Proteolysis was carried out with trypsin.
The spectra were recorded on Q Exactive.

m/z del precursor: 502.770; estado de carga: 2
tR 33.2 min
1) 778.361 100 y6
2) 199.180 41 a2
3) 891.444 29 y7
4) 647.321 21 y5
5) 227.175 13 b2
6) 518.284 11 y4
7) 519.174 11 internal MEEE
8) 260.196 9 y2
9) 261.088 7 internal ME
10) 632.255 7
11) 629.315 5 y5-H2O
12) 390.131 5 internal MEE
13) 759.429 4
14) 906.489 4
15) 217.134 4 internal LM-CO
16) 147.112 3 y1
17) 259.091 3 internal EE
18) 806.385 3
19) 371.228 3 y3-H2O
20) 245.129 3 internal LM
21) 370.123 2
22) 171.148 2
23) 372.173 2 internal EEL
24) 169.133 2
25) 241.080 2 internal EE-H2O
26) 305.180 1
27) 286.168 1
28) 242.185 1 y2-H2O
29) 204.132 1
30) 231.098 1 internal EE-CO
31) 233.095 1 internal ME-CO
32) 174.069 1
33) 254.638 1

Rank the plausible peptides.
  LLMEEELK, probability 0.99